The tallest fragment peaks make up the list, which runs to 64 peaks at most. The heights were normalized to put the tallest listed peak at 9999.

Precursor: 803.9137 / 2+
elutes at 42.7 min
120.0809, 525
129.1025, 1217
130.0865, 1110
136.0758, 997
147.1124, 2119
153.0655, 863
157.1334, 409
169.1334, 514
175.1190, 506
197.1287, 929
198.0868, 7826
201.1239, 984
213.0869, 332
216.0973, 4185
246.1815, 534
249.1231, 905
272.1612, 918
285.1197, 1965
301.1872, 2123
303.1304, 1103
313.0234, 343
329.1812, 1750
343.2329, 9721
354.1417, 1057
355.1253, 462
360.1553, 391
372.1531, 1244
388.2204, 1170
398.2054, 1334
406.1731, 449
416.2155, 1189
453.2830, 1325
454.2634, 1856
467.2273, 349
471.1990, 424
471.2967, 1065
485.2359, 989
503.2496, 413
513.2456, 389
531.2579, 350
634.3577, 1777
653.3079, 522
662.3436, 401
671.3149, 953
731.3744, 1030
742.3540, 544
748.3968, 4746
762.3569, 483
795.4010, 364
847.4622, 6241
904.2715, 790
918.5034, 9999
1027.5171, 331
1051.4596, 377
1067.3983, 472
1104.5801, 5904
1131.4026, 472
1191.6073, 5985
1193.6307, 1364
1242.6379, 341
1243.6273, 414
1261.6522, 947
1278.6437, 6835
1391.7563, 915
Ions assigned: y1 +K 147.1124 | y2 +V 246.1815 | y3 +P 343.2329 | y4 +Q 471.2967 | y5 +Y 634.3577 | y6 +N 748.3968 | y7 +V 847.4622 | y8 +A 918.5034 | y9 +W 1104.5801 | y10 +S 1191.6073 | y11 +S 1278.6437 | b3 +GSA 216.0973 | b4 +L 329.1812 | b5 +S 416.2155 | b6 +S 503.2496 | y1-18 129.1025 | y1-17 130.0865 | y4-18 453.2830 | y4-17 454.2634 | y6-17 731.3744 | b3-18 198.0868 | b5-18 398.2054 | b6-18 485.2359 | b7-18 671.3149 | b8-18 742.3540 | a4 301.1872 | a5 388.2204 | precursor-17^2 795.4010 | PV-28 internal 169.1334 | PV internal 197.1287 | LS internal 201.1239 | SAL internal 272.1612 | NYQ internal 406.1731 | Y immonium 136.0758
Best candidate: GSALSSWAVNYQPVK (prob. 99%)
Elemental formula: C73H111N19O22 | Monoisotopic mass: 1605.8151 Da | Mass error: -1.4 ppm | Intensity explained: 82% | Backbone bonds with an ion: 12 of 14 | From protein: Neuroligin-3 (NLGN3, Q9NZ94) | Position in protein: 315-329 | Taxon: Homo sapiens | Neutral mass: 1605.813 Da

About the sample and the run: The material is from Homo sapiens. Spectra were acquired by HCD fragmentation.